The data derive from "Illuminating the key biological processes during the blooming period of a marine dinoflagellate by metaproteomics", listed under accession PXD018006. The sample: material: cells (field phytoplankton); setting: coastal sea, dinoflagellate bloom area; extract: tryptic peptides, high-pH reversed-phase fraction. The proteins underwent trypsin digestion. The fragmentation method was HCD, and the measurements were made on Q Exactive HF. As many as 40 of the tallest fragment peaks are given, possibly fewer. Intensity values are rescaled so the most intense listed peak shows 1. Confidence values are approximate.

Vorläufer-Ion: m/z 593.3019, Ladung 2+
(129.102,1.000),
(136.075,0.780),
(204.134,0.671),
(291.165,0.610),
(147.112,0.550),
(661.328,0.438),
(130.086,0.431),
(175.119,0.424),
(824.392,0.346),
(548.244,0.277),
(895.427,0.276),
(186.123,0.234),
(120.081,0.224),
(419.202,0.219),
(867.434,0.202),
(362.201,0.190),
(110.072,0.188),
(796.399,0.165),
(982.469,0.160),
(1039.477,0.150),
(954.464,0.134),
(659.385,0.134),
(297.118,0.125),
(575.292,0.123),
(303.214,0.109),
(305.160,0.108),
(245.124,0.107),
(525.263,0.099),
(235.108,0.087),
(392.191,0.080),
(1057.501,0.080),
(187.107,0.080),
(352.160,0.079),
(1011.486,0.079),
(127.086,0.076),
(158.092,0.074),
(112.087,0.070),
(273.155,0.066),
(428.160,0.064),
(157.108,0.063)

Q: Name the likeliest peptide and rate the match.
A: RFDEIYASGK
Chance of being right: 90%

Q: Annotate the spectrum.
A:
112.087 → imm(R-NH3)
120.081 → imm(F)
129.102 → y1-H2O
130.086 → y1-NH3
136.075 → imm(Y)
147.112 → y1
186.123 → y2-H2O
187.107 → y2-NH3
204.134 → y2
235.108 → internal YA
273.155 → y3-H2O
291.165 → y3
362.201 → y4
419.202 → b3
525.263 → y5
548.244 → b4
661.328 → b5
796.399 → a6
824.392 → b6
867.434 → a7
895.427 → b7
954.464 → a8
982.469 → b8
1011.486 → a9
1039.477 → b9

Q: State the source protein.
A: Folate receptor-like domain-containing protein (PCOR1329_LOCUS81694, A0ABN9Y544, Prorocentrum cordatum), residues 109 to 118 (not unique: other genes encoding it, 1).